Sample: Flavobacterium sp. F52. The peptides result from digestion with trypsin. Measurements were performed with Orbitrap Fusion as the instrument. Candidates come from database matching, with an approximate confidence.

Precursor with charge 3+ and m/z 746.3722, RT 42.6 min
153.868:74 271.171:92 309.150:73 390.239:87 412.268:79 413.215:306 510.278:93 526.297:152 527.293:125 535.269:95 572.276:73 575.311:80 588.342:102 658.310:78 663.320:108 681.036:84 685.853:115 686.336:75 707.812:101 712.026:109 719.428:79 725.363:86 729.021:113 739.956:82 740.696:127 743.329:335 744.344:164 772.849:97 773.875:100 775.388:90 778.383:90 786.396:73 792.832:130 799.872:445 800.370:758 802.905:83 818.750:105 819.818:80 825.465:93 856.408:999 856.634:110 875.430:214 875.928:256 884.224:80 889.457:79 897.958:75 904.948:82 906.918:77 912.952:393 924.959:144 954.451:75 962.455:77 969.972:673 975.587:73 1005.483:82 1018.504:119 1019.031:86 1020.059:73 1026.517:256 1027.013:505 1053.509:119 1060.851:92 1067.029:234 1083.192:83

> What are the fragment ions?
413.215 b4+ | 526.297 b5+ | 535.269 y8++ | 707.812 y11++ | 740.696 precursor-NH3+++ | 743.329 y12++ | 799.872 y13++ | 800.370 y13++ isotope | 825.465 y6+ | 856.408 y14++ | 912.952 y15++ | 969.972 y16++ | 1026.517 y17++ | 1027.013 y17++ isotope | 1053.509 y18-NH3++

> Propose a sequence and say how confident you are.
NALNILLADDDEDDRLFFK
Probability correct: 99%
Other candidates: -

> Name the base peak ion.
The peak at m/z 856.408 is y14++: the last 14 residues (LLADDDEDDRLFFK), charge 2+.

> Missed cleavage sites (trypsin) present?
Count: 1. Location: after R15.

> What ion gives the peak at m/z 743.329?
m/z 743.329 is identified as y12++, representing the last 12 residues (ADDDEDDRLFFK), charge 2+.